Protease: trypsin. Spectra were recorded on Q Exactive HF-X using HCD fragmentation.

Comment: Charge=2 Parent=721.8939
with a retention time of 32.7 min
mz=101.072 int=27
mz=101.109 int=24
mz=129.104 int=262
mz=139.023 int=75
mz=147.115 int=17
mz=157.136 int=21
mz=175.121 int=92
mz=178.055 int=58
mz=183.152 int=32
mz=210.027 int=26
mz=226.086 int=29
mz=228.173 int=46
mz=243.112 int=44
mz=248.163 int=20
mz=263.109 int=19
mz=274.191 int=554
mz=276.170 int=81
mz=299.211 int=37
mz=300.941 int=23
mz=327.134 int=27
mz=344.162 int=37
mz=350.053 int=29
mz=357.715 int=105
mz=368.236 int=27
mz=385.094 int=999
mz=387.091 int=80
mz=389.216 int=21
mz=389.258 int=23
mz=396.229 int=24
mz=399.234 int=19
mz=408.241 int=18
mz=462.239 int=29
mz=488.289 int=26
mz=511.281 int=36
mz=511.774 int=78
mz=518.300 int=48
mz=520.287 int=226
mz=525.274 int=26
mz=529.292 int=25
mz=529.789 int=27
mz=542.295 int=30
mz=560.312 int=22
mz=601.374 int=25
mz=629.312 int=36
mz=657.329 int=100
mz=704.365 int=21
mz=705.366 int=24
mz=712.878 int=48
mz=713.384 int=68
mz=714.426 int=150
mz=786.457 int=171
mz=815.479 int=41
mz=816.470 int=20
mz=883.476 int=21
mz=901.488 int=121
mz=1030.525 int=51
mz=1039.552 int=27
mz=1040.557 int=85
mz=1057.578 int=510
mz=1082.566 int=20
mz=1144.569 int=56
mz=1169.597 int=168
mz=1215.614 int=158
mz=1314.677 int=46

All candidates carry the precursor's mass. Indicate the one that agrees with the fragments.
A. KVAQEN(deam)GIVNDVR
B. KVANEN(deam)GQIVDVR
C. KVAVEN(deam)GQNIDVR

Answer: B
Matched b and y ions: 9 for A, 16 for B and 9 for C.

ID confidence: secure, 99%
Peak labels: y2 (274.191); y7 (786.457); b11 (1169.597); y11 (1215.614); y8 (901.488); b6 (657.329); y1 (175.121); precursor-NH3²⁺ (713.384); y10 (1144.569); y9 (1030.525); precursor-H2O²⁺ (712.878); y12 (1314.677); b2 (228.173); b3 (299.211); b5 (542.295); Q immonium (101.072); b5-NH3 (525.274); y4 (488.289); y5 (601.374); b4-NH3 (396.229); a1 (101.109); y3 (389.216); y8-H2O (883.476)